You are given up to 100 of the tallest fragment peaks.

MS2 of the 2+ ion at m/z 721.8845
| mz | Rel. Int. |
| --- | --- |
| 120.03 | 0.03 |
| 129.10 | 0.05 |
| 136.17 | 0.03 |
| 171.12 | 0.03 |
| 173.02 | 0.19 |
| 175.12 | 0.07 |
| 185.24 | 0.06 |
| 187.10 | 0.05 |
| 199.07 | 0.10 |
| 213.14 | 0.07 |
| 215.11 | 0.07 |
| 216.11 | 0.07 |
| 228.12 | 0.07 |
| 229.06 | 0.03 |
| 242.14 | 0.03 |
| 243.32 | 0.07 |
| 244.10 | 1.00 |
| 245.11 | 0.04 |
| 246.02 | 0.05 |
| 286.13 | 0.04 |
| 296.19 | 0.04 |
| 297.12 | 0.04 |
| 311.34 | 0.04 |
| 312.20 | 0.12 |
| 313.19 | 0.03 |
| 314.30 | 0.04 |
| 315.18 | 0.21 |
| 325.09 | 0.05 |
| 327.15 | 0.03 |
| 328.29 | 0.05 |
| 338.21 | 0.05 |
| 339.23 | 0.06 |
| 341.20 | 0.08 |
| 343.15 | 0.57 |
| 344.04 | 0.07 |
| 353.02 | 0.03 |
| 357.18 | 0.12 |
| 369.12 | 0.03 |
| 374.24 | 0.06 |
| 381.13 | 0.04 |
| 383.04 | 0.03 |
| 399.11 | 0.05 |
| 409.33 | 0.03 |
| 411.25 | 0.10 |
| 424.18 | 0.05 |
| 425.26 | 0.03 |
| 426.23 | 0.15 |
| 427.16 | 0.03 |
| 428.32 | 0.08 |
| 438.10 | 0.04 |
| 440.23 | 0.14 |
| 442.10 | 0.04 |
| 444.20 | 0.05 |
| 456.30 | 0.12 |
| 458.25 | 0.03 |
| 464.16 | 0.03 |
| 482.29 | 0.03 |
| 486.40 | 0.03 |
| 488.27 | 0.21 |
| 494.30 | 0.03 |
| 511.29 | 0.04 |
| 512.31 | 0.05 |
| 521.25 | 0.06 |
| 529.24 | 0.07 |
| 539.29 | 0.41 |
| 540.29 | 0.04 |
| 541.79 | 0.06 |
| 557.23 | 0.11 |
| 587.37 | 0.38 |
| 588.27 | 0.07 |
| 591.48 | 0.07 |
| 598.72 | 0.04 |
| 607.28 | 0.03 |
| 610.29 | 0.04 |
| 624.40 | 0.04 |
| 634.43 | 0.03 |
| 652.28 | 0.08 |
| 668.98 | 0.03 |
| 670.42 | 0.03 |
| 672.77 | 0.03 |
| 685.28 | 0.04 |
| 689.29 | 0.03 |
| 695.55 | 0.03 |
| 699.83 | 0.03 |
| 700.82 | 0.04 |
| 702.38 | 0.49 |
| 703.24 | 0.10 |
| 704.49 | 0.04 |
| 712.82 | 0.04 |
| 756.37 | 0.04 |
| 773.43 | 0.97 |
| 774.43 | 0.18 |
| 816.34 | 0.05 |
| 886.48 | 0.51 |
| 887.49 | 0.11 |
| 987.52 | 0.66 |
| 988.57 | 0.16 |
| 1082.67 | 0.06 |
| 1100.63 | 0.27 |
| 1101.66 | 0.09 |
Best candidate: DGAVLTIADVNQAR, near certain
Elemental formula: C60H103N19O22
Precursor error: +1.3 ppm
Bond coverage: 11 of 13
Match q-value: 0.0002
Residues the ladder does not order: D1-G2, Q12-A13
Ions assigned: 173.02 -> b2, 175.12 -> y1, 228.12 -> y2-H2O, 244.10 -> b3, 315.18 -> a4, 325.09 -> b4-H2O, 343.15 -> b4, 357.18 -> y3-NH3, 374.24 -> y3, 428.32 -> a5, 456.30 -> b5, 488.27 -> y4, 529.24 -> a6, 539.29 -> b6-H2O, 557.23 -> b6, 587.37 -> y5, 588.27 -> y5 M+1, 670.42 -> b7, 702.38 -> y6, 703.24 -> y6 M+1, 756.37 -> y7-NH3, 773.43 -> y7, 774.43 -> y7 M+1, 886.48 -> y8, 887.49 -> y8 M+1, 987.52 -> y9, 988.57 -> y9 M+1, 1082.67 -> y10-H2O, 1100.63 -> y10, 1101.66 -> y10 M+1

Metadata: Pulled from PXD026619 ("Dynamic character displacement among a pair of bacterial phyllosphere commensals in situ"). Species in the dataset: Rhizobium sp. Leaf68 and Sphingomonas sp. Leaf257. Two leaf commensal bacteria, Sphingomonas Leaf257 and Rhizobium Leaf68, were recovered from Arabidopsis phyllosphere after mono- or co-colonization and their proteomes compared. Growth on agar served as a reference to in planta conditions. The aim was to test whether co-occurrence shifts proteome allocation. Enzyme used for proteolysis: trypsin. Instrument: Orbitrap Fusion (fragmentation by HCD). Low-resolution MS/MS; allow 0.5 m/z on fragment masses.